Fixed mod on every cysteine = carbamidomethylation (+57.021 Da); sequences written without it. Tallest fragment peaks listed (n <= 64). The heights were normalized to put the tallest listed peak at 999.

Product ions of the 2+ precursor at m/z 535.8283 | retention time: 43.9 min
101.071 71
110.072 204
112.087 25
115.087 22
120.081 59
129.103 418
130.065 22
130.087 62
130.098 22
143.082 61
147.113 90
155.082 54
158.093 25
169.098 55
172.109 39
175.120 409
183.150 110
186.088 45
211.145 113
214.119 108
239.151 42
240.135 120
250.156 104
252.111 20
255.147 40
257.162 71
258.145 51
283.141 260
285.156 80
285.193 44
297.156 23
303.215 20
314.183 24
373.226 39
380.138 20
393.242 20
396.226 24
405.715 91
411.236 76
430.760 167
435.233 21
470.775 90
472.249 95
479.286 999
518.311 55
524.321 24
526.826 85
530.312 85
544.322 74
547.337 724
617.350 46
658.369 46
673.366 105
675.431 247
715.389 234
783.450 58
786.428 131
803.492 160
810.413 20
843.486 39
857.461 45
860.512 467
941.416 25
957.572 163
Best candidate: LPGQKPFKR [0.99]
Elemental formula: C50H83N15O11
Calculated monoisotopic mass: 1069.6396 Da
Error: +2.2 ppm
Taxon: Homo sapiens
Precursor neutral mass: 1069.642 Da
Residues the ladder does not order: P6-F7
What each peak is: {"101.071": "imm Q", "112.087": "imm R-NH3", "120.081": "imm F", "155.082": "int PG", "158.093": "y1-NH3", "175.120": "y1", "183.150": "a2", "186.088": "int GQ", "211.145": "b2", "250.156": "b3-H2O", "257.162": "int QK", "283.141": "int PGQ", "303.215": "y2", "314.183": "int GQK", "373.226": "int KPF", "396.226": "b4", "411.236": "int PGQK", "430.760": "y7 2+", "470.775": "y8-NH3 2+", "479.286": "y8 2+", "524.321": "b5", "526.826": "precursor-H2O 2+", "530.312": "y4-NH3", "547.337": "y4", "675.431": "y5", "803.492": "y6", "843.486": "y7-NH3", "860.512": "y7", "957.572": "y8"}

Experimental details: organism=Homo sapiens. Experimental condition: material: cell line; strain: PEO1. Digestion was done with trypsin. Precursors were fragmented using HCD.